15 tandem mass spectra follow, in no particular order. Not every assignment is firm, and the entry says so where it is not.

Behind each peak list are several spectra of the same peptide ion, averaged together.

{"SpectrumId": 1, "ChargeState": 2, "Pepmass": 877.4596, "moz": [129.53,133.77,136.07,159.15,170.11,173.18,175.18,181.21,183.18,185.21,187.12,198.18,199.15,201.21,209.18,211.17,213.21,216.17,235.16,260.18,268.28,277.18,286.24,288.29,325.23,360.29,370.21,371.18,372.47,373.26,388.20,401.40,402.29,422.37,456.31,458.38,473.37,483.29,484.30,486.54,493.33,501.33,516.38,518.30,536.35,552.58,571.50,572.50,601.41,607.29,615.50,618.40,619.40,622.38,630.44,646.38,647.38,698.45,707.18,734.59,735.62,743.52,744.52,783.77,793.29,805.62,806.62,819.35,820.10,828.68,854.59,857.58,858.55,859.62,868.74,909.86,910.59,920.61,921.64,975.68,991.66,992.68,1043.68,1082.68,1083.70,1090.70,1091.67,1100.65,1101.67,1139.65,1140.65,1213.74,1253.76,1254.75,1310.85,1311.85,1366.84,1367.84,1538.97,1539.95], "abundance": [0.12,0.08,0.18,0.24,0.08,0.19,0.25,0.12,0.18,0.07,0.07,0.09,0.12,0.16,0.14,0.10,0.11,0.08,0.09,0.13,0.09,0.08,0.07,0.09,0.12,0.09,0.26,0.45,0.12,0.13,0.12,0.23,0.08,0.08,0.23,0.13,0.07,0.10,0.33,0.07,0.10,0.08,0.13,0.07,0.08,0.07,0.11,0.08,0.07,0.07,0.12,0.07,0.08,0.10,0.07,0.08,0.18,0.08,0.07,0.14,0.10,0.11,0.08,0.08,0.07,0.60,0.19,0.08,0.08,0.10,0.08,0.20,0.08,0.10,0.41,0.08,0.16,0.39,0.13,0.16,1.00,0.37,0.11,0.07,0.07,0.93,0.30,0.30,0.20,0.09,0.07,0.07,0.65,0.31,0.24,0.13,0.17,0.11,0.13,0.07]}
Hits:
1. QSGDLYVADAYLGLLR | 0.99
Explained peaks: [(136.07, "imm Y"), (175.18, "y1"), (198.18, "b2-H2O"), (199.15, "b2-NH3"), (216.17, "b2"), (288.29, "y2"), (360.29, "a4"), (370.21, "b4-H2O"), (371.18, "b4-NH3"), (388.20, "b4"), (401.40, "y3"), (402.29, "y3 isotope"), (458.38, "y4"), (473.37, "a5"), (483.29, "b5-H2O"), (484.30, "b5-NH3"), (501.33, "b5"), (571.50, "y5"), (618.40, "y11-H2O(2+)"), (646.38, "b6-H2O"), (647.38, "b6-NH3"), (734.59, "y6"), (805.62, "y7"), (806.62, "y7 isotope"), (868.74, "precursor-H2O(2+)"), (920.61, "y8"), (921.64, "y8 isotope"), (991.66, "y9"), (992.68, "y9 isotope"), (1090.70, "y10"), (1091.67, "y10 isotope"), (1253.76, "y11"), (1254.75, "y11 isotope"), (1366.84, "y12"), (1367.84, "y12 isotope"), (1538.97, "y14"), (1539.95, "y14 isotope")]

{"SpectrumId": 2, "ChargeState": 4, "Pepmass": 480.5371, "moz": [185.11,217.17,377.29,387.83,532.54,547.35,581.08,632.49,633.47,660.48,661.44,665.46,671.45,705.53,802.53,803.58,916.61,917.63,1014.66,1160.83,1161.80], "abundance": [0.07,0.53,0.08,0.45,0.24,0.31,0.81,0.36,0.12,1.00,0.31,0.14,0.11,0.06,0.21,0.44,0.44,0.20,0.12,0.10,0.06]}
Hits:
1. LPPSPPAVPFLGHLHLVK | 0.90
Explained peaks: [(377.29, "b4-H2O"), (387.83, "y10(3+)"), (532.54, "y9(2+)"), (581.08, "y10(2+)"), (632.49, "a7"), (660.48, "b7"), (661.44, "b7 isotope"), (705.53, "y13-H2O(2+)"), (803.58, "y7"), (916.61, "y8"), (917.63, "y8 isotope"), (1160.83, "y10"), (1161.80, "y10 isotope")]

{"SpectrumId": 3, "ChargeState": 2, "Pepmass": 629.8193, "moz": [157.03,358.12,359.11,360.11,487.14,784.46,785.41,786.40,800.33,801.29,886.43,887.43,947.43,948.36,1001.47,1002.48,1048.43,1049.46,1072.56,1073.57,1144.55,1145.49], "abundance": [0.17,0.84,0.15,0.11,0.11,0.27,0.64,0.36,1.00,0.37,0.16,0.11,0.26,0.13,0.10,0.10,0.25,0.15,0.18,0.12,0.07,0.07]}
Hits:
1. LPTFPSEEPGGK | 0.99
Explained peaks: [(358.12, "y4"), (359.11, "y4 isotope"), (487.14, "y5"), (800.33, "y8"), (801.29, "y8 isotope"), (947.43, "y9"), (948.36, "y9 isotope"), (1048.43, "y10"), (1049.46, "y10 isotope")]

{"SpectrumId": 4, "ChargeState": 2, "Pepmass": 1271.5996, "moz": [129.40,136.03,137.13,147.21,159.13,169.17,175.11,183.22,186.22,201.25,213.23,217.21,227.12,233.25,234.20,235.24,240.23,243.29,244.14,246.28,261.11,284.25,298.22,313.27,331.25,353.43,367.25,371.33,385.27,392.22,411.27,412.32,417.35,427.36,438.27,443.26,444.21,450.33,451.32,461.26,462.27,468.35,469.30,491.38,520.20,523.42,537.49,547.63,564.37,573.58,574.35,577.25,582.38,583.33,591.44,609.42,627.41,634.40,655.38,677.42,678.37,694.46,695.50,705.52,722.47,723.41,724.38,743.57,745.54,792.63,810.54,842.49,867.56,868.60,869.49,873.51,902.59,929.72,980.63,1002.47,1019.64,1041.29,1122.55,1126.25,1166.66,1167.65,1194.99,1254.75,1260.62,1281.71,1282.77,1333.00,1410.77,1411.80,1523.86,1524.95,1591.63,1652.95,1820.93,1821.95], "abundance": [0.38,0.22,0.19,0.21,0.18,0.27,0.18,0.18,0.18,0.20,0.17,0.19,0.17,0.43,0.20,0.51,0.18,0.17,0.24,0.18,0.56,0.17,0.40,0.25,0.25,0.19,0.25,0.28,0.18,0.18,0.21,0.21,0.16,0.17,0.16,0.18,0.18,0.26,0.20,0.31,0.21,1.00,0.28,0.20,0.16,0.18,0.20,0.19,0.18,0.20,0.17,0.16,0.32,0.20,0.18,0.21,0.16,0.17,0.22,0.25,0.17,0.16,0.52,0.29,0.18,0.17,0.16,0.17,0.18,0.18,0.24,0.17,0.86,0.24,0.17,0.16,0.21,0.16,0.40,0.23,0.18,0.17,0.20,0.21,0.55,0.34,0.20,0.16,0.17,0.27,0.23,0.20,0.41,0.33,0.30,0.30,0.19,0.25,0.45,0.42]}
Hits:
1. LFMSENPAELEDWLGDLNPHSK | 0.99
Explained peaks: [(147.21, "y1"), (159.13, "imm W"), (217.21, "y2-NH3"), (233.25, "a2"), (234.20, "y2"), (243.29, "b2-H2O"), (261.11, "b2"), (371.33, "y3"), (392.22, "b3"), (450.33, "y4-H2O"), (461.26, "b4-H2O"), (468.35, "y4"), (469.30, "y4 isotope"), (564.37, "y5-H2O"), (582.38, "y5"), (677.42, "y6-H2O"), (694.46, "a6"), (695.50, "y6"), (722.47, "b6"), (810.54, "y7"), (867.56, "y8"), (868.60, "y8 isotope"), (873.51, "b8-NH3"), (980.63, "y9"), (1002.47, "b9-NH3"), (1019.64, "b9"), (1166.66, "y10"), (1167.65, "y10 isotope"), (1281.71, "y11"), (1282.77, "y11 isotope"), (1410.77, "y12"), (1411.80, "y12 isotope"), (1523.86, "y13"), (1524.95, "y13 isotope"), (1652.95, "y14"), (1820.93, "y16"), (1821.95, "y16 isotope")]

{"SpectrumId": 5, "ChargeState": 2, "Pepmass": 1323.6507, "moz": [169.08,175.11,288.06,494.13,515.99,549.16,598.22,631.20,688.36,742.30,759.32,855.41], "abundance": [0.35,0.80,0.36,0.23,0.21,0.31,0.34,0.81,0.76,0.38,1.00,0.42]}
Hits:
1. NMGVNVQIGGSDQW[Oxidation]GNITAGTELIR | 0.55
2. NM[Oxidation]GVNVQIGGSDQWGNITAGTELIR | 0.35
Too few site-determining ions to place the modification firmly.
Explained peaks (best match): [(175.11, "y1"), (288.06, "y2"), (515.99, "b5"), (598.22, "b6-NH3"), (631.20, "y5"), (688.36, "y6"), (759.32, "y7")]

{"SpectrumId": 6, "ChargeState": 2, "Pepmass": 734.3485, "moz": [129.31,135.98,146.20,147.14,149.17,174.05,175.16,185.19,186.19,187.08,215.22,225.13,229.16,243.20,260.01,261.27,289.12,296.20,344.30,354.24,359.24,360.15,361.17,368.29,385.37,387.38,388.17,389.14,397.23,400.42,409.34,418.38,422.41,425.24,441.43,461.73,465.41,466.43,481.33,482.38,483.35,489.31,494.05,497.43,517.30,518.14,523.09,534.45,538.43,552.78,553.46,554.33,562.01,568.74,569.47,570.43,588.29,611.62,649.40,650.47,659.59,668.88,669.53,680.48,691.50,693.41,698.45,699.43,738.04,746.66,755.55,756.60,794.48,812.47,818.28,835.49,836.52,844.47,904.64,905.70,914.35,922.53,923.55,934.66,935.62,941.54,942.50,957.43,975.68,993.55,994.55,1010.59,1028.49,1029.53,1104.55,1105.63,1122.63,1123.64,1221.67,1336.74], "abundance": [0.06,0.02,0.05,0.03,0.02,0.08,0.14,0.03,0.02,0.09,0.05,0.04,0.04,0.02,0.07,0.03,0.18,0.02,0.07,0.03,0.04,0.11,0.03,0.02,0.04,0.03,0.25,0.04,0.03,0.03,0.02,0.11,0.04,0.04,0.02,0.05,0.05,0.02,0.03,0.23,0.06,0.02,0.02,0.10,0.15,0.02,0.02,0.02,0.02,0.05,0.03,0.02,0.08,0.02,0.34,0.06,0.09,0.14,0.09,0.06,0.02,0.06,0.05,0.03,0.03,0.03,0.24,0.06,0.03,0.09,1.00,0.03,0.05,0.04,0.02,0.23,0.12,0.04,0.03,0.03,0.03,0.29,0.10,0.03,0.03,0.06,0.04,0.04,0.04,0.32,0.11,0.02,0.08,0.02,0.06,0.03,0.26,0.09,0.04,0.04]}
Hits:
1. MDVEASHESPPLR | 0.99
Explained peaks: [(175.16, "y1"), (229.16, "b2-H2O"), (368.29, "y3-NH3"), (385.37, "y3"), (418.38, "y7(2+)"), (465.41, "y4-NH3"), (466.43, "y4-NH3 isotope"), (482.38, "y4"), (483.35, "y4 isotope"), (497.43, "y9(2+)"), (569.47, "y5"), (570.43, "y5 isotope"), (611.62, "y11(2+)"), (680.48, "y6-H2O"), (698.45, "y6"), (699.43, "y6 isotope"), (835.49, "y7"), (836.52, "y7 isotope"), (922.53, "y8"), (923.55, "y8 isotope"), (993.55, "y9"), (994.55, "y9 isotope"), (1104.55, "y10-H2O"), (1122.63, "y10"), (1123.64, "y10 isotope"), (1221.67, "y11"), (1336.74, "y12")]

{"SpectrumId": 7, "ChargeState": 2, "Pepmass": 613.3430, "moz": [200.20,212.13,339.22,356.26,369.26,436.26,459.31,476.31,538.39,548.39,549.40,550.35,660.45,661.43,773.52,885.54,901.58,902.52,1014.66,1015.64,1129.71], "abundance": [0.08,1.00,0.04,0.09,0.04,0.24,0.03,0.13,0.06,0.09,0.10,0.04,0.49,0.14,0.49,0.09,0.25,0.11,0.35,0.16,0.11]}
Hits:
1. PNLQIIADDVK | 0.99
Explained peaks: [(212.13, "b2"), (436.26, "b4-NH3"), (459.31, "y4-NH3"), (476.31, "y4"), (538.39, "a5"), (548.39, "b5-H2O"), (549.40, "b5-NH3"), (550.35, "b5-NH3 isotope"), (660.45, "y6"), (773.52, "y7"), (901.58, "y8"), (902.52, "y8 isotope"), (1014.66, "y9"), (1015.64, "y9 isotope")]

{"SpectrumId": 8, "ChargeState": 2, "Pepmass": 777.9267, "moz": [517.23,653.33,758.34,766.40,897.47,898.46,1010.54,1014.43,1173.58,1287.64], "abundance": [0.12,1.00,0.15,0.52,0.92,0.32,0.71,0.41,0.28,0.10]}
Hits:
1. LGPNYLMLPVNAPR | 0.90
Protein: Catalase isozyme 3 (CAT3, P18123); Species: Zea mays
Explained peaks: [(517.23, "a5"), (653.33, "y6"), (766.40, "y7"), (897.47, "y8"), (898.46, "y8 isotope"), (1010.54, "y9"), (1173.58, "y10"), (1287.64, "y11")]

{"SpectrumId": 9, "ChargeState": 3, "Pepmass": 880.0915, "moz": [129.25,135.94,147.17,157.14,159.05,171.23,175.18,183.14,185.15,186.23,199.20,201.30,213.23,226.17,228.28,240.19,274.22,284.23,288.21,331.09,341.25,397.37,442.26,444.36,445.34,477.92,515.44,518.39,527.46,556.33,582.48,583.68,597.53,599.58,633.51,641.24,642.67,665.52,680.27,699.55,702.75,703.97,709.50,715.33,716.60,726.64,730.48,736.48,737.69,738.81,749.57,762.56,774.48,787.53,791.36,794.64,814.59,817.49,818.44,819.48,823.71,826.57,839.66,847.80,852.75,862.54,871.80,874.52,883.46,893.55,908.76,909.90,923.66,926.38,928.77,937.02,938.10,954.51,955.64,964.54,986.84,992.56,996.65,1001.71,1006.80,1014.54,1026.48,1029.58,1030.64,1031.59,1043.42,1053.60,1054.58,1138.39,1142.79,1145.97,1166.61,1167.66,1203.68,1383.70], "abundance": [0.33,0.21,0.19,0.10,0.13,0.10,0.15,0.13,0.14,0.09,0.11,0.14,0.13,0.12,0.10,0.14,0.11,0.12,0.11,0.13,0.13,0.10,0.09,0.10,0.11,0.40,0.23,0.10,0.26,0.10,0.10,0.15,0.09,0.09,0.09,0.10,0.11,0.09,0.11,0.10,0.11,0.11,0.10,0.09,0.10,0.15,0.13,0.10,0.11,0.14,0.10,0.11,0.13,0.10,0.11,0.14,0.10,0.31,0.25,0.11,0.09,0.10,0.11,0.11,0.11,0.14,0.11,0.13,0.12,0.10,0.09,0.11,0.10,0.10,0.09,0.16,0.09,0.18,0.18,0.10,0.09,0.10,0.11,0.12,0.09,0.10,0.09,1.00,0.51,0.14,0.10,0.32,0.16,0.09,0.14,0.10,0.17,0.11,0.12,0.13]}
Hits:
1. M[Oxidation]YRDTAEAVIC[Carbamidomethyl]GLIPDSPQATASR | 0.99
Explained peaks: [(157.14, "y1-H2O"), (175.18, "y1"), (442.26, "b7(2+)"), (477.92, "b8(2+)"), (515.44, "y10(2+)"), (527.46, "b9(2+)"), (633.51, "y6"), (730.48, "y7"), (817.49, "y8"), (883.46, "b7"), (954.51, "b8"), (1029.58, "y10"), (1030.64, "y10 isotope"), (1053.60, "b9"), (1054.58, "b9 isotope"), (1142.79, "y11"), (1166.61, "b10"), (1167.66, "b10 isotope"), (1383.70, "b12")]

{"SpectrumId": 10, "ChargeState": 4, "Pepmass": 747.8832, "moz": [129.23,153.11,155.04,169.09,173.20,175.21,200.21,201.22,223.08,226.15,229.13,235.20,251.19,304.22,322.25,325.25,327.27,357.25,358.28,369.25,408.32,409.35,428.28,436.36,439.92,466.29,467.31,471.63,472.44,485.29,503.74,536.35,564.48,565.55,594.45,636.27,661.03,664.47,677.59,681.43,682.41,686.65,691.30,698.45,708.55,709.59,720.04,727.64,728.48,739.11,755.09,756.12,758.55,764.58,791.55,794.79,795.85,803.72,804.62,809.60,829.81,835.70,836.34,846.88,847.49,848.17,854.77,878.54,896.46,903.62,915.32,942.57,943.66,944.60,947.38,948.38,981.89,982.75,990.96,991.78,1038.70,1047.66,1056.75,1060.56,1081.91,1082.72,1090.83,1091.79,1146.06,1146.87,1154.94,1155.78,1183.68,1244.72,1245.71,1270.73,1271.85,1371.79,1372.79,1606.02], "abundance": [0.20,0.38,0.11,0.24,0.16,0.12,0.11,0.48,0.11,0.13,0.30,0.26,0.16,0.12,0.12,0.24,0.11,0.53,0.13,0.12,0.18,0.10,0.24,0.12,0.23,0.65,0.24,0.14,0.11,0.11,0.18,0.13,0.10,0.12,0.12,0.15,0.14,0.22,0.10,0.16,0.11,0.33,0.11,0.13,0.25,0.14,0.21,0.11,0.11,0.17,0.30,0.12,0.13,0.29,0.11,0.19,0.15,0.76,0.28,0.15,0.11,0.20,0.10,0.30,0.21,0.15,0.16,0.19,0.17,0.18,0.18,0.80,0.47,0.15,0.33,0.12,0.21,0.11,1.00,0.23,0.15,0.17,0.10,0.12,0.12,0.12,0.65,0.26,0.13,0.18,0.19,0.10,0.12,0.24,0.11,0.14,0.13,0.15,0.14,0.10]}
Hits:
1. PMQAGPVQSISSLSPHTSQLPHNQPPPR | 0.99
Explained peaks: [(175.21, "y1"), (201.22, "a2"), (229.13, "b2"), (357.25, "b3"), (358.28, "b3 isotope"), (369.25, "y3"), (428.28, "b4"), (466.29, "y4"), (485.29, "b5"), (594.45, "y5"), (681.43, "b7"), (686.65, "y12(2+)"), (708.55, "y6"), (709.59, "y6 isotope"), (803.72, "y14(2+)"), (809.60, "b16(2+) or b8"), (846.88, "y15(2+)"), (878.54, "b9-H2O or y25(3+)"), (896.46, "b9"), (903.62, "b18(2+) or y16(2+)"), (942.57, "y8"), (943.66, "y8 isotope"), (947.38, "y17(2+)"), (990.96, "y18(2+)"), (1090.83, "y20(2+)"), (1154.94, "y21(2+)"), (1183.68, "y10 or b12"), (1270.73, "y11"), (1271.85, "y11 isotope"), (1371.79, "y12"), (1372.79, "y12 isotope"), (1606.02, "y14")]

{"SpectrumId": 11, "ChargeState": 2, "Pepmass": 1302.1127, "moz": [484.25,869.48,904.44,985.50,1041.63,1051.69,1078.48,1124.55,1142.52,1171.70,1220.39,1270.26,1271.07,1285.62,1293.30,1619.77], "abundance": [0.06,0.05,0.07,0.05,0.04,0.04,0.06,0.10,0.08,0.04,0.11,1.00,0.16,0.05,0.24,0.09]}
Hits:
1. LLEQGNTDLGYDAAKDEYVDM[Oxidation]VK | 0.60
2. other | 0.40
Explained peaks: [(484.25, "b4"), (1041.63, "b10"), (1051.69, "y19-H2O(2+)"), (1124.55, "y9-H2O or y20(2+)"), (1142.52, "y9"), (1220.39, "b22-H2O(2+) or b22-NH3(2+)"), (1293.30, "precursor-H2O(2+)"), (1619.77, "y14")]

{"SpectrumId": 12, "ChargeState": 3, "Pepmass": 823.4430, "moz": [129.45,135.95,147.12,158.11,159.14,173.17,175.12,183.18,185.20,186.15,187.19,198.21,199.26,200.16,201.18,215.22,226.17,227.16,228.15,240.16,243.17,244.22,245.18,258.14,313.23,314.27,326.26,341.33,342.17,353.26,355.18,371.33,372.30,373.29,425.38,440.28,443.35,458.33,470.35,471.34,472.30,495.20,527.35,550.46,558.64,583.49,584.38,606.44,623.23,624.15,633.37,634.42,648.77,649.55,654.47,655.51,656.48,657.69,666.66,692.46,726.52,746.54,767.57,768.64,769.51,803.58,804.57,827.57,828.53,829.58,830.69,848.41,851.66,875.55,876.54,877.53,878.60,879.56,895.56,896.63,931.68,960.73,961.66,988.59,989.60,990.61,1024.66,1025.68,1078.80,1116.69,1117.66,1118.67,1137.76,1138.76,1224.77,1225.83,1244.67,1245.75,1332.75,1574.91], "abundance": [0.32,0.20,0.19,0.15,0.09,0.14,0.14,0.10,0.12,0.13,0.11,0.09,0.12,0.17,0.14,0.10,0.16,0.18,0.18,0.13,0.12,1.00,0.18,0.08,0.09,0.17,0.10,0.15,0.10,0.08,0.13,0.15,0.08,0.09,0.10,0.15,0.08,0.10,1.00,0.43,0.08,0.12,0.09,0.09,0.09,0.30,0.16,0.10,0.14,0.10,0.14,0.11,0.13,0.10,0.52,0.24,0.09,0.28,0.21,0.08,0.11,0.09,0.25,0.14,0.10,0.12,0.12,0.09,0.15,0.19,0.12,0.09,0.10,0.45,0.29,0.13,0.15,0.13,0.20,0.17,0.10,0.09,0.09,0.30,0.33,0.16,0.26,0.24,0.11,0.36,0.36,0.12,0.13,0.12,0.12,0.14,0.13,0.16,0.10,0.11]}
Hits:
1. NAQYRLELQQSLEQIALPEPK | 0.99
Explained peaks: [(147.12, "y1"), (186.15, "b2"), (244.22, "y2"), (314.27, "b3"), (373.29, "y3"), (470.35, "y4"), (471.34, "y4 isotope"), (583.49, "y5"), (623.23, "b10(2+)"), (633.37, "b5"), (654.47, "y6"), (655.51, "y6 isotope"), (666.66, "b11(2+)"), (746.54, "b6"), (767.57, "y7"), (768.64, "y7 isotope"), (851.66, "b14(2+)"), (875.55, "b7"), (876.54, "b7 isotope"), (878.60, "y8-NH3"), (895.56, "y8"), (988.59, "b8"), (1024.66, "y9"), (1116.69, "b9"), (1137.76, "y10"), (1138.76, "y10 isotope"), (1224.77, "y11"), (1244.67, "b10")]

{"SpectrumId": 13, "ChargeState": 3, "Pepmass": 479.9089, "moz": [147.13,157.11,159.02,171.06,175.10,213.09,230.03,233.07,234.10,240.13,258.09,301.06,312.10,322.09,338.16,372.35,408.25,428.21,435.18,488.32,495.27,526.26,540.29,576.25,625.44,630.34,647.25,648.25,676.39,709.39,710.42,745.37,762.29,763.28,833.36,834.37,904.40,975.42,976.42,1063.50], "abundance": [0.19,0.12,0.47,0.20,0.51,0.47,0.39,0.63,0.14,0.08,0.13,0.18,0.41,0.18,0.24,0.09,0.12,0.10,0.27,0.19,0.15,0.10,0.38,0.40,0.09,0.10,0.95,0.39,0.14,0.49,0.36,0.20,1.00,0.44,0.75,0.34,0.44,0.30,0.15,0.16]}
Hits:
1. LVYSAAAN[Deamidated]ATHYR | 0.99
Protein: Large ribosomal subunit protein uL22c (rpl22, P06589); Species: Zea mays
Explained peaks: [(157.11, "y1-H2O"), (175.10, "y1"), (213.09, "b2"), (338.16, "y2"), (408.25, "y7-H2O(2+)"), (435.18, "a4"), (488.32, "y9(2+)"), (576.25, "y4"), (630.34, "y5-NH3"), (647.25, "y5"), (648.25, "y5 isotope"), (676.39, "b7"), (762.29, "y6"), (763.28, "y6 isotope"), (833.36, "y7"), (834.37, "y7 isotope"), (904.40, "y8"), (975.42, "y9"), (976.42, "y9 isotope")]

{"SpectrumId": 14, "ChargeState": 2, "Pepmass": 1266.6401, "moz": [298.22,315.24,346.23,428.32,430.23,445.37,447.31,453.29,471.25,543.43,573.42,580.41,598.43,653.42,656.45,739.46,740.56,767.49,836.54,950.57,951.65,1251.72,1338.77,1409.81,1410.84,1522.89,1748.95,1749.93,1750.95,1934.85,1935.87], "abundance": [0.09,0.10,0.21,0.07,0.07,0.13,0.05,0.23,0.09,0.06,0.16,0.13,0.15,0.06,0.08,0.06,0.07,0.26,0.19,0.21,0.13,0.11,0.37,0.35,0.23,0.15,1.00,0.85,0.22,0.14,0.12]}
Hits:
1. QDLLQWPELASTTVDYVQVGNR | 0.90
Explained peaks: [(346.23, "y3"), (428.32, "y4-NH3"), (445.37, "y4"), (453.29, "b4-NH3"), (573.42, "y5"), (580.41, "b5-H2O"), (598.43, "b5"), (767.49, "b6-NH3"), (950.57, "y8"), (951.65, "y8 isotope"), (1251.72, "y11"), (1338.77, "y12"), (1409.81, "y13"), (1410.84, "y13 isotope"), (1522.89, "y14"), (1748.95, "y16"), (1749.93, "y16 isotope")]

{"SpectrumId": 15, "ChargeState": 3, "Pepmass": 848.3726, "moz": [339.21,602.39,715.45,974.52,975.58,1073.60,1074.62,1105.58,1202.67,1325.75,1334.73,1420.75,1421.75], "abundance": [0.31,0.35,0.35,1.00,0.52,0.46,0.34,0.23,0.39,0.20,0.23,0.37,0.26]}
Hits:
1. QNLEETGMGYSMEVEMISMAHR | 0.60
2. other | 0.40
Explained peaks: [(339.21, "b3-NH3"), (715.45, "b6"), (974.52, "y8"), (975.58, "y8 isotope"), (1073.60, "y9"), (1074.62, "y9 isotope"), (1105.58, "b10-H2O"), (1202.67, "y10"), (1420.75, "y12"), (1421.75, "y12 isotope")]

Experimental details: The sample was prepared from Zea mays. Fragmentation = HCD. Fragment masses are of low resolution, good to about 0.5 m/z.